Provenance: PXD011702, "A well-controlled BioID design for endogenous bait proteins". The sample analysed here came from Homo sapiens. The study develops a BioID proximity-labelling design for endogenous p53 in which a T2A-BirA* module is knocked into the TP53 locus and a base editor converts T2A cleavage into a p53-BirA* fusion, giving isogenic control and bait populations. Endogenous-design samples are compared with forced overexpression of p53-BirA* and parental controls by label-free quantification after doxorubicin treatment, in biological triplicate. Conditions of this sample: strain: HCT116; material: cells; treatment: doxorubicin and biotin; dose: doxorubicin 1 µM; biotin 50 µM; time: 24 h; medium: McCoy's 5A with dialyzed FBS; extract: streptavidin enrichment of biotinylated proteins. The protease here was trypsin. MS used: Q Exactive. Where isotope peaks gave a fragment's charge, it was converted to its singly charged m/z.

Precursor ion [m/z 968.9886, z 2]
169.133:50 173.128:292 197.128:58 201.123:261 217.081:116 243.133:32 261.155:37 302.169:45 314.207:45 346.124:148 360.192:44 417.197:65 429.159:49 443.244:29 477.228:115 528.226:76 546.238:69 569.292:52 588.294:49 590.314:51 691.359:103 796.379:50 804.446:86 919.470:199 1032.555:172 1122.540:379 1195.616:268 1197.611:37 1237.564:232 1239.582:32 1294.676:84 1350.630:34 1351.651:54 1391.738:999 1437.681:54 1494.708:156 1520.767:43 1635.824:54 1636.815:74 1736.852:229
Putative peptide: TVTDEPVYIDLTLSENK 99%
Theoretical neutral mass: 1935.9677 Da; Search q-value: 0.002; Protein: WD repeat-containing protein 43 (WDR43, Q15061); Residues: 265-281; Peptide ends: one end was not made by the enzyme; Order not fixed by the main ion series: T1-V2, S14-E15, N16-K17
Assignments: y2 261.155, y4 477.228, y5 590.314, y6 691.359, y7 804.446, y8 919.470, y9 1032.555, y10 1195.616, y11 1294.676, y12 1391.738, y13 1520.767, y15 1736.852, b2 201.123, b3 302.169, b4 417.197, b5 546.238, b5-H2O 528.226, a2 173.128, internal-PV-CO 169.133, internal-PV 197.128, internal-TD 217.081, internal-TDE 346.124, internal-PVY 360.192